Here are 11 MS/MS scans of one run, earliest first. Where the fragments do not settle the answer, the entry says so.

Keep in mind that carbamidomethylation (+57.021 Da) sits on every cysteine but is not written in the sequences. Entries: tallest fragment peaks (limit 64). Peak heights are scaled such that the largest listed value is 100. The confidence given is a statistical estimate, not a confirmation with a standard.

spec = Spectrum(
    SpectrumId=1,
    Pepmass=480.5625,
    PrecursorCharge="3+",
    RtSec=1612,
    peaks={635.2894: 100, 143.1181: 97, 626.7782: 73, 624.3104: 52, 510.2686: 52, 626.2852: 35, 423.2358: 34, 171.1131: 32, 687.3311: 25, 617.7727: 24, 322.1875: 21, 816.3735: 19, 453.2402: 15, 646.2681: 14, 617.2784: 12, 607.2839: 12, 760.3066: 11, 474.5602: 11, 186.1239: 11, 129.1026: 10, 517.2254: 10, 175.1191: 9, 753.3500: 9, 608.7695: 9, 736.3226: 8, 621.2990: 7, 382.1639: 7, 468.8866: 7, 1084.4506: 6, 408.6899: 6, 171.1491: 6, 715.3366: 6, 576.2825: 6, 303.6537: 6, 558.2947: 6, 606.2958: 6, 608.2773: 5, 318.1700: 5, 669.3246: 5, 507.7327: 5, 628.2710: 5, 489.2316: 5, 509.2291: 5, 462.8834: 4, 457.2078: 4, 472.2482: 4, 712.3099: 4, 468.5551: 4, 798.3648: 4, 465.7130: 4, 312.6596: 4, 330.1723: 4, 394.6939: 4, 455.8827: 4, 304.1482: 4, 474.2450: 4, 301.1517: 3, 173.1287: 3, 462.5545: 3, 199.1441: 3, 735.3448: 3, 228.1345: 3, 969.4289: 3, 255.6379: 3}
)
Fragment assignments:
| m/z | ion |
|---|---|
| 175.1191 | y1 |
| 322.1875 | y2 |
| 423.2358 | y3 |
| 510.2686 | y4 |
| 255.6379 | y4^2 |
| 624.3104 | y5 |
| 312.6596 | y5^2 |
| 753.3500 | y6 |
| 969.4289 | y8 |
| 1084.4506 | y9 |
| 635.2894 | y11^2 |
| 171.1131 | b2 |
| 228.1345 | b3 |
| 558.2947 | b6 |
| 687.3311 | b7 |
| 816.3735 | b8 |
| 408.6899 | b8^2 |
| 465.7130 | b9^2 |
| 509.2291 | b10^2 |
| 606.2958 | y5-18 |
| 607.2839 | y5-17 |
| 303.6537 | y5-18^2 |
| 304.1482 | y5-17^2 |
| 735.3448 | y6-18 |
| 736.3226 | y6-17 |
| 626.2852 | y11-18^2 |
| 626.7782 | y11-17^2 |
| 669.3246 | b7-18 |
| 798.3648 | b8-18 |
| 143.1181 | a2 |
| 474.5602 | precursor-18^3 |
| 186.1239 | int. GK |
| 301.1517 | int. GKN(deam) |
First choice: GLGKN(deam)SEENSTFR 0.99
Calculated monoisotopic mass: 1438.6688 Da | Precursor mass error: -2.2 ppm | Backbone bonds with an ion: 11 of 12 | Protein's organism: Homo sapiens

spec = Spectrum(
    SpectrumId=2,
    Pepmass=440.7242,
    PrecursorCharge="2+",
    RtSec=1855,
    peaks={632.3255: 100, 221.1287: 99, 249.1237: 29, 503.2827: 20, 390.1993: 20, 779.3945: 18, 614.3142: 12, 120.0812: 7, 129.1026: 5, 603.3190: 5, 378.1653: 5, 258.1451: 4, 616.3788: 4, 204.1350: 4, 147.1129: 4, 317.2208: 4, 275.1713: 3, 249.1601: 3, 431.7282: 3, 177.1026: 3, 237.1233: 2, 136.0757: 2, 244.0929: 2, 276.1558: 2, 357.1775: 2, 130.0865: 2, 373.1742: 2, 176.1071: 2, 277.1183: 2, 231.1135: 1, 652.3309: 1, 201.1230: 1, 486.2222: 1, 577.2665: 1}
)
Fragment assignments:
| m/z | ion |
|---|---|
| 147.1129 | y1 |
| 276.1558 | y2 |
| 390.1993 | y3 |
| 503.2827 | y4 |
| 632.3255 | y5 |
| 779.3945 | y6 |
| 249.1237 | b2 |
| 378.1653 | b3 |
| 129.1026 | y1-18 |
| 130.0865 | y1-17 |
| 258.1451 | y2-18 |
| 373.1742 | y3-17 |
| 614.3142 | y5-18 |
| 231.1135 | b2-18 |
| 221.1287 | a2 |
| 244.0929 | int. NQ(deam) |
| 277.1183 | int. FE |
| 357.1775 | int. EIN |
| 486.2222 | int. EINQ(deam) |
| 120.0812 | immonium F |
First choice: TFEINQ(deam)K 0.65; alternatively TFEIN(deam)QK 0.35

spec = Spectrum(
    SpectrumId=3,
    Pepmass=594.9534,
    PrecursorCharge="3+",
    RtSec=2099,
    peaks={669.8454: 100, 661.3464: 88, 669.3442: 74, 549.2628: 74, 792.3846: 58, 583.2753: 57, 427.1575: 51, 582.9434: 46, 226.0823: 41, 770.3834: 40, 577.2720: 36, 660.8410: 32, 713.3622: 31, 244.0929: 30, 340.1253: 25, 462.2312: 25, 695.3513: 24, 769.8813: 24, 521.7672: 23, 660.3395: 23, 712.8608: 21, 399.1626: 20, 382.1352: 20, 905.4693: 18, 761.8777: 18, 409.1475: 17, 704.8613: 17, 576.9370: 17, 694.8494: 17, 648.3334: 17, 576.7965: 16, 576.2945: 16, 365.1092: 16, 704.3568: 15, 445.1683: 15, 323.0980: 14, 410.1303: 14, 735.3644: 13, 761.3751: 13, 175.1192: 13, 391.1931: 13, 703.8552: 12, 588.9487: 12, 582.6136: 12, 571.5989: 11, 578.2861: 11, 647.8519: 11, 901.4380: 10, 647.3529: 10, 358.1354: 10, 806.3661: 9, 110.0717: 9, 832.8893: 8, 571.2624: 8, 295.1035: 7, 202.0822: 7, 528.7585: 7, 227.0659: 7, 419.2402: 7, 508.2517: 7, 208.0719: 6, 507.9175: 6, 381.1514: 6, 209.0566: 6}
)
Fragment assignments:
| m/z | ion |
|---|---|
| 175.1192 | y1 |
| 391.1931 | y3 |
| 462.2312 | y4 |
| 549.2628 | y5 |
| 244.0929 | b2 |
| 358.1354 | b3 |
| 445.1683 | b4 |
| 226.0823 | b2-18 |
| 227.0659 | b2-17 |
| 340.1253 | b3-18 |
| 427.1575 | b4-18 |
| 508.2517 | b10-18^2 |
| 419.2402 | int. PALH |
| 110.0717 | immonium H |
First choice: ENNSPALHIGSISATDR selected as M+1 0.90
Calculated monoisotopic mass: 1780.8704 Da | Backbone bonds with an ion: 7 of 16 | Protein's organism: Homo sapiens

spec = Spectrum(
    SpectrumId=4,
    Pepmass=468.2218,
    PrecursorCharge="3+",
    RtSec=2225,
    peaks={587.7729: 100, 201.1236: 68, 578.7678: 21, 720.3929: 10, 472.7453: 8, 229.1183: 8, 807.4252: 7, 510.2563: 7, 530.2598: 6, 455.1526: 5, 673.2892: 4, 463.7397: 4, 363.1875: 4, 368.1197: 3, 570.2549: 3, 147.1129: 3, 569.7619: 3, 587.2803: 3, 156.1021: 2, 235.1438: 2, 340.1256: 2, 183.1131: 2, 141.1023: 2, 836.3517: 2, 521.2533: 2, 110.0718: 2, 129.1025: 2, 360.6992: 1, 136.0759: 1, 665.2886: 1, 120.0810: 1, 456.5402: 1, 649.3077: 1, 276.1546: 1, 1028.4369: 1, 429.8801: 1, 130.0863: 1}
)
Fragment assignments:
| m/z | ion |
|---|---|
| 147.1129 | y1 |
| 276.1546 | y2 |
| 363.1875 | y3 |
| 510.2563 | y4 |
| 720.3929 | y6 |
| 360.6992 | y6^2 |
| 807.4252 | y7 |
| 472.7453 | y8^2 |
| 530.2598 | y9^2 |
| 587.7729 | y10^2 |
| 429.8801 | y11^3 |
| 229.1183 | b2 |
| 129.1025 | y1-18 |
| 130.0863 | y1-17 |
| 463.7397 | y8-18^2 |
| 521.2533 | y9-18^2 |
| 578.7678 | y10-18^2 |
| 201.1236 | a2 |
| 340.1256 | int. DHS |
| 368.1197 | int. N(deam)DH |
| 455.1526 | int. N(deam)DHS |
| 110.0718 | immonium H |
| 120.0810 | immonium F |
First choice: DIN(deam)DHSPIFSEK 0.99
Calculated monoisotopic mass: 1401.6412 Da | Precursor mass error: +1.7 ppm | Backbone bonds with an ion: 10 of 11 | Protein's organism: Homo sapiens

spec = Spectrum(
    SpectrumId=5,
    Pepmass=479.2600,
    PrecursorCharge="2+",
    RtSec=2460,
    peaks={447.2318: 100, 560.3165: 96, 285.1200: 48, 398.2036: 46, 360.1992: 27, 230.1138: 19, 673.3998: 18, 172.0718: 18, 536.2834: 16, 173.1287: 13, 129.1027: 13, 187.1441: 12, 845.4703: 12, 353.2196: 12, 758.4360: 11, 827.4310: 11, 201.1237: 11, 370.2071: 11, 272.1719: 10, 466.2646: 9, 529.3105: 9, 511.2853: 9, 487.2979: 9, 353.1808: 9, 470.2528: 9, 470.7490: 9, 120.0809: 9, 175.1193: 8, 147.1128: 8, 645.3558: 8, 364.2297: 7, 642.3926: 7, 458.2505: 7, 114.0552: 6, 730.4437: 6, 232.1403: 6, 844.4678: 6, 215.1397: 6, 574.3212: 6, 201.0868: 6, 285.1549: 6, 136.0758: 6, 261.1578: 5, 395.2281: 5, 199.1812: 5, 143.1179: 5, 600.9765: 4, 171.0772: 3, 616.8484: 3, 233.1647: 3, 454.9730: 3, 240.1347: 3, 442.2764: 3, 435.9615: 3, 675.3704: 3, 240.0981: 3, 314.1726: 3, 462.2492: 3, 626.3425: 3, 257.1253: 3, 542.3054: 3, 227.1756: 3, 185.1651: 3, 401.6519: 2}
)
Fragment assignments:
| m/z | ion |
|---|---|
| 175.1193 | y1 |
| 232.1403 | y2 |
| 360.1992 | y4 |
| 447.2318 | y5 |
| 560.3165 | y6 |
| 673.3998 | y7 |
| 844.4678 | y9 |
| 114.0552 | b1 |
| 171.0772 | b2 |
| 285.1200 | b3 |
| 398.2036 | b4 |
| 511.2853 | b5 |
| 542.3054 | y6-18 |
| 827.4310 | y9-17 |
| 257.1253 | a3 |
| 370.2071 | a4 |
| 470.2528 | precursor-18^2 |
| 470.7490 | precursor-17^2 |
| 172.0718 | int. GN |
| 173.1287 | int. LS-28 |
| 199.1812 | int. LL-28 |
| 201.1237 | int. LS |
| 227.1756 | int. LL |
| 285.1549 | int. GNL |
First choice: (ac)-AGNLLSGAGR 0.99
Calculated monoisotopic mass: 956.5039 Da | Precursor mass error: +1.6 ppm | Backbone bonds with an ion: 8 of 9 | Protein's organism: Homo sapiens
Apparently also in the isolation window: AEILSPLGR, charge 2, m/z 478.28; its peaks: b2 201.0868, b3 314.1726, y4 442.2764, y5 529.3105, y6 642.3926

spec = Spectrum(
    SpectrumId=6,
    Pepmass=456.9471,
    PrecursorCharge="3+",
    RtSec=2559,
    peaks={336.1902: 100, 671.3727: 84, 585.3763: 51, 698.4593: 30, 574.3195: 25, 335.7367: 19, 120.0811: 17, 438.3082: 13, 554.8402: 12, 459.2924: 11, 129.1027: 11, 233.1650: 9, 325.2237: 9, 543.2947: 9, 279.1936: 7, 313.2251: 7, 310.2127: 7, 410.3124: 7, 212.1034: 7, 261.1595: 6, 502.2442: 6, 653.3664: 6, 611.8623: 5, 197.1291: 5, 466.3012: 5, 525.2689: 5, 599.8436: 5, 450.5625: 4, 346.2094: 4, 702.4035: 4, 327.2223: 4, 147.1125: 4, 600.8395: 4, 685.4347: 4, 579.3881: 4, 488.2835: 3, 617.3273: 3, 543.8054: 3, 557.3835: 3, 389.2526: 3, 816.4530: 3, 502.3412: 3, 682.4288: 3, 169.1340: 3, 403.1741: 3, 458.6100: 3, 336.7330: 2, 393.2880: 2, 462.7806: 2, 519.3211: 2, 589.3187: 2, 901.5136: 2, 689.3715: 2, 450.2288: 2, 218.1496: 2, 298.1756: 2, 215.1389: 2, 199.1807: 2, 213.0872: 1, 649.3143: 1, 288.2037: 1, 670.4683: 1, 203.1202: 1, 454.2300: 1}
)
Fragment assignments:
| m/z | ion |
|---|---|
| 147.1125 | y1 |
| 218.1496 | y2 |
| 346.2094 | y3 |
| 459.2924 | y4 |
| 574.3195 | y5 |
| 671.3727 | y6 |
| 336.1902 | y6^2 |
| 554.8402 | y10^2 |
| 261.1595 | b2 |
| 389.2526 | b3 |
| 585.3763 | b5 |
| 698.4593 | b6 |
| 611.8623 | b11^2 |
| 129.1027 | y1-18 |
| 233.1650 | a2 |
| 557.3835 | a5 |
| 670.4683 | a6 |
| 169.1340 | int. PV-28 |
| 197.1291 | int. PV |
| 213.0872 | int. PN(deam) |
| 310.2127 | int. PVI |
| 325.2237 | int. KPV |
| 438.3082 | int. LKPV |
| 454.2300 | int. PN(deam)IQ |
| 525.2689 | int. PN(deam)IQA |
| 120.0811 | immonium F |
First choice: FLKPVIPN(deam)IQAK 0.99
Calculated monoisotopic mass: 1367.8177 Da | Precursor mass error: +1.3 ppm | Backbone bonds with an ion: 9 of 11 | Protein's organism: Homo sapiens

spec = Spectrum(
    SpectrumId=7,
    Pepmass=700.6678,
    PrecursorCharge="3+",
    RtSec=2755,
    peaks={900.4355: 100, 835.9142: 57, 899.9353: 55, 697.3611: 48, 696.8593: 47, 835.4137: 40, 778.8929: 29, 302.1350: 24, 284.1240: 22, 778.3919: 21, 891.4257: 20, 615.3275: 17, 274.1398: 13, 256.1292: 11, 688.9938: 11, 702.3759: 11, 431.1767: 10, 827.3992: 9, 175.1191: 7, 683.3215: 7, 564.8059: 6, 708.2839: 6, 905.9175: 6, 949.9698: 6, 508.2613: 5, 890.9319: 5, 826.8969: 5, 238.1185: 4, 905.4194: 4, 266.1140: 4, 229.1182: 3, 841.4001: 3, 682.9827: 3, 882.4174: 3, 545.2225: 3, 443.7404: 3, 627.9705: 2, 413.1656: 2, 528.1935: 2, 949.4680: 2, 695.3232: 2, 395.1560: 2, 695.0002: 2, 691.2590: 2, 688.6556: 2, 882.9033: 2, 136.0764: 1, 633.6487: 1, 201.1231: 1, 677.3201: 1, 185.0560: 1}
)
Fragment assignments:
| m/z | ion |
|---|---|
| 175.1191 | y1 |
| 443.7404 | y7^2 |
| 508.2613 | y8^2 |
| 564.8059 | y9^2 |
| 615.3275 | y10^2 |
| 696.8593 | y11^2 |
| 778.3919 | y12^2 |
| 835.4137 | y13^2 |
| 826.8969 | y13-17^2 |
| 695.0002 | precursor-17^3 |
| 136.0764 | immonium Y |
| 697.3611 | y11^2 isotope |
| 778.8929 | y12^2 isotope |
| 827.3992 | y13-17^2 isotope |
| 835.9142 | y13^2 isotope |
First choice: (carb)-SSVNNYYTLETERPLDR 0.99
Calculated monoisotopic mass: 2098.9920 Da | Precursor mass error: -4.9 ppm | Backbone bonds with an ion: 8 of 16 | Protein's organism: Homo sapiens

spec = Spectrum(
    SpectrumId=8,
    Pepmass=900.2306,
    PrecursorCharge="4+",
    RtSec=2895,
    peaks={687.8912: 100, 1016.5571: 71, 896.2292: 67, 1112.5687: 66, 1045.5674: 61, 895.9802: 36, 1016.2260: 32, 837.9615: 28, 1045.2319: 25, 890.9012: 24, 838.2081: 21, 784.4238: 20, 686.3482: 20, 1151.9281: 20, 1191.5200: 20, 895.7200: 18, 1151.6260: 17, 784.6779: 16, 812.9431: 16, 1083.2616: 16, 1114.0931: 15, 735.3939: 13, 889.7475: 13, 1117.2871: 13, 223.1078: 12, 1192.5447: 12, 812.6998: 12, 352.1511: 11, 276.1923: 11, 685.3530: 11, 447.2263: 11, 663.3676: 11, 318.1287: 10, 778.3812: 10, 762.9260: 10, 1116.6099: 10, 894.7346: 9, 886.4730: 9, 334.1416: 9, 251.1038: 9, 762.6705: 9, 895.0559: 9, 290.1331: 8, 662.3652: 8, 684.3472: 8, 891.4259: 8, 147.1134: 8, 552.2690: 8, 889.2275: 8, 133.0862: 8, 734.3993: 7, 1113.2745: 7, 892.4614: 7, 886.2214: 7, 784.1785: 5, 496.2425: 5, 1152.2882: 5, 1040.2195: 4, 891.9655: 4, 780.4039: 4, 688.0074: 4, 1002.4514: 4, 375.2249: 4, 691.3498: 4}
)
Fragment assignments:
| m/z | ion |
|---|---|
| 147.1134 | y1 |
| 375.2249 | y3 |
| 687.8912 | y11^2 |
| 1016.2260 | y25^3 |
| 1045.2319 | y26^3 |
| 1116.6099 | y28^3 |
| 251.1038 | b2 |
| 352.1511 | b3 |
| 552.2690 | b5 |
| 1112.5687 | b19^2 |
| 334.1416 | b3-18 |
| 447.2263 | b4-18 |
| 223.1078 | a2 |
| 895.9802 | precursor-17^4 |
| 896.2292 | precursor-17^4 isotope |
| 1016.5571 | y25^3 isotope |
| 1045.5674 | y26^3 isotope |
First choice: SYTISPNSHFHIKMRVIPDNRKYPELVLDK 0.60

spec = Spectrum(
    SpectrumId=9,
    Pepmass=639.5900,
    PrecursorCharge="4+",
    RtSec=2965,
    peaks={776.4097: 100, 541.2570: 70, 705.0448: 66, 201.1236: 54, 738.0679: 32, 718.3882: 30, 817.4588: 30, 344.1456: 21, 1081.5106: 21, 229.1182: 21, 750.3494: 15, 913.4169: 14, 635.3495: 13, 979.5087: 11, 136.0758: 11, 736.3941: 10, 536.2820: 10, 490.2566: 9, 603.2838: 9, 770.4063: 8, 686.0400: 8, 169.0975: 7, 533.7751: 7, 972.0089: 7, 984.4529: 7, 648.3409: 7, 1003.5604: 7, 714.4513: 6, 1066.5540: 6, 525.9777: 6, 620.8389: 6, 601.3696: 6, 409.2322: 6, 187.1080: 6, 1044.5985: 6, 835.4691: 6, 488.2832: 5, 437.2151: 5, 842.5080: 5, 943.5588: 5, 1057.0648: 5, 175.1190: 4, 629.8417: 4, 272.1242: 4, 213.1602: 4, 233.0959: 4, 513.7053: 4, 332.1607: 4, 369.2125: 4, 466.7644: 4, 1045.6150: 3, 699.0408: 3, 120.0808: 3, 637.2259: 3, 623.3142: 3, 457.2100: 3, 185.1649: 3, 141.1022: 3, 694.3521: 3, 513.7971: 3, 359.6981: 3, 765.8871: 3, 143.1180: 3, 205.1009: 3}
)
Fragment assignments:
| m/z | ion |
|---|---|
| 979.5087 | y8 |
| 490.2566 | y8^2 |
| 1066.5540 | y9 |
| 533.7751 | y9^2 |
| 765.8871 | y13^2 |
| 972.0089 | y17^2 |
| 648.3409 | y17^3 |
| 686.0400 | y18^3 |
| 1057.0648 | y19^2 |
| 705.0448 | y19^3 |
| 738.0679 | y20^3 |
| 776.4097 | y21^3 |
| 229.1182 | b2 |
| 344.1456 | b3 |
| 736.3941 | b14-18^2 |
| 201.1236 | a2 |
| 272.1242 | int. DVG |
| 120.0808 | immonium F |
| 136.0758 | immonium Y |
First choice: DLDVGINAVKSYTISPNSHFHIK 0.90
Calculated monoisotopic mass: 2554.3180 Da | Precursor mass error: +5.0 ppm | Backbone bonds with an ion: 8 of 22 | Protein's organism: Homo sapiens

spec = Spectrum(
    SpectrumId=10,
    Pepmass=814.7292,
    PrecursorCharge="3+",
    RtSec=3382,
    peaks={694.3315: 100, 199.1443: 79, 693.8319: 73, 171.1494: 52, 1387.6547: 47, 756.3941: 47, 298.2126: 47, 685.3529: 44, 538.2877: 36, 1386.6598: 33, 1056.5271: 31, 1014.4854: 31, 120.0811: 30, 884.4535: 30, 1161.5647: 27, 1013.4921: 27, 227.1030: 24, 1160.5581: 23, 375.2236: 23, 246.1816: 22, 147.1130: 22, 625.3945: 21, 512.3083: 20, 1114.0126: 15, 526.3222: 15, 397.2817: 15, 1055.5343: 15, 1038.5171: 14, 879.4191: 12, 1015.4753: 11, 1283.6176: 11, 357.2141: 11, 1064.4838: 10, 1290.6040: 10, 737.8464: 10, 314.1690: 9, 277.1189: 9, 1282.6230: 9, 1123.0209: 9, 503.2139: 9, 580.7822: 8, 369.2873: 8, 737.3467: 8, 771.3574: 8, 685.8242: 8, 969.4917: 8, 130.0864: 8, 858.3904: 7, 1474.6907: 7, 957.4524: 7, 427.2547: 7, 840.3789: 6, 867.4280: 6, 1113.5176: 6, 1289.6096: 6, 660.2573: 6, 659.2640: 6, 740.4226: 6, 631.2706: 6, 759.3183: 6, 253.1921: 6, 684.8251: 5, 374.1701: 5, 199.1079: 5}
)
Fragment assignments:
| m/z | ion |
|---|---|
| 147.1130 | y1 |
| 246.1816 | y2 |
| 375.2236 | y3 |
| 538.2877 | y4 |
| 685.3529 | y5 |
| 756.3941 | y6 |
| 884.4535 | y7 |
| 1013.4921 | y8 |
| 1160.5581 | y9 |
| 580.7822 | y9^2 |
| 1289.6096 | y10 |
| 1386.6598 | y11 |
| 693.8319 | y11^2 |
| 737.3467 | y12^2 |
| 199.1443 | b2 |
| 298.2126 | b3 |
| 397.2817 | b4 |
| 512.3083 | b5 |
| 625.3945 | b6 |
| 740.4226 | b7 |
| 969.4917 | b9 |
| 1056.5271 | b10 |
| 1282.6230 | b12 |
| 130.0864 | y1-17 |
| 357.2141 | y3-18 |
| 867.4280 | y7-17 |
| 684.8251 | y11-18^2 |
| 1064.4838 | y18-17^2 |
| 1113.5176 | y19-18^2 |
| 1114.0126 | y19-17^2 |
| 1038.5171 | b10-18 |
| 171.1494 | a2 |
| 369.2873 | a4 |
| 199.1079 | int. PE-28 |
| 227.1030 | int. PE |
| 277.1189 | int. EF |
| 314.1690 | int. VVD |
| 374.1701 | int. PEF |
| 427.2547 | int. VVDI |
| 503.2139 | int. PEFE |
| 631.2706 | int. PEFEQ |
| 120.0811 | immonium F |
| 694.3315 | y11^2 isotope |
| 737.8464 | y12^2 isotope |
| 1161.5647 | y9 isotope |
| 1283.6176 | b12 isotope |
| 1290.6040 | y10 isotope |
| 1387.6547 | y11 isotope |
First choice: VVVVDIN(deam)DNSPEFEQAFYEVK 0.80; alternatively VVVVDINDN(deam)SPEFEQAFYEVK 0.20

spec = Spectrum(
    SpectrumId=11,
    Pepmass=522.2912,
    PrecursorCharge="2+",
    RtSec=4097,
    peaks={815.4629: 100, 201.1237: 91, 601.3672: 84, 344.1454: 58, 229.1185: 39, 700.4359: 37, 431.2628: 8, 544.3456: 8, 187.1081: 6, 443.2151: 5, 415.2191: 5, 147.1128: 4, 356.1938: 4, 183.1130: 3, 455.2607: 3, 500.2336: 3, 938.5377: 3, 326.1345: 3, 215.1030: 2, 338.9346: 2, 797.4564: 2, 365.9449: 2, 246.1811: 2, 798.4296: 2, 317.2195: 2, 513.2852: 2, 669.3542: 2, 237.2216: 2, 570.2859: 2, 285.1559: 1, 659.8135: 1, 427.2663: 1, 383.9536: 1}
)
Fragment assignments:
| m/z | ion |
|---|---|
| 147.1128 | y1 |
| 246.1811 | y2 |
| 317.2195 | y3 |
| 431.2628 | y4 |
| 544.3456 | y5 |
| 601.3672 | y6 |
| 700.4359 | y7 |
| 815.4629 | y8 |
| 229.1185 | b2 |
| 344.1454 | b3 |
| 443.2151 | b4 |
| 500.2336 | b5 |
| 797.4564 | y8-18 |
| 798.4296 | y8-17 |
| 326.1345 | b3-18 |
| 201.1237 | a2 |
| 415.2191 | a4 |
| 513.2852 | precursor-18^2 |
| 187.1081 | int. DV-28 |
| 215.1030 | int. DV |
| 285.1559 | int. GIN |
| 356.1938 | int. GINA |
First choice: DLDVGINAVK 0.99
Calculated monoisotopic mass: 1042.5659 Da | Precursor mass error: +1.9 ppm | Backbone bonds with an ion: 8 of 9

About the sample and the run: organism=Homo sapiens. The peptides come from proteins digested with trypsin. Fragmentation was carried out by HCD.